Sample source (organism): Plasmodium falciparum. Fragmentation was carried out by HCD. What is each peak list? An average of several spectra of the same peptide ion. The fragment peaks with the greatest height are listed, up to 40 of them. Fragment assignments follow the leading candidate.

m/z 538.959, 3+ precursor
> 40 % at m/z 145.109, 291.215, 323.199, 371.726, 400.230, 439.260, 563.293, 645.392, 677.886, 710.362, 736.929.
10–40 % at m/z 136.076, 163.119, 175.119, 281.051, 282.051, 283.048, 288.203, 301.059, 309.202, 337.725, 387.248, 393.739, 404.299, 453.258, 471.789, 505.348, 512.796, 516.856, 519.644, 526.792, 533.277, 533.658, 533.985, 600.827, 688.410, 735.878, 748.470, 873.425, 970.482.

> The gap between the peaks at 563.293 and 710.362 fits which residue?
The step is 147.069; phenylalanine (F) has residue mass 147.068 and matches it.

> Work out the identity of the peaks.
mz,ion
175.119,y1 +R
400.230,y3 +PQ
563.293,y4 +Y
710.362,y5 +F
873.425,y6 +Y
970.482,y7 +P
645.392,b3 +(+144.10)-NK(+144.10)N
323.199,b3++
371.726,b4++ +P
453.258,b5++ +Y
526.792,b6++ +F
387.248,internal K(+144.10)N
136.076,immonium Y
145.109,intact tag

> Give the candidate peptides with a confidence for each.
#1 (+144.10)-NK(+144.10)NPYFYPQR: 99%

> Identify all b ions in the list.
b3, b4, b5 and b6.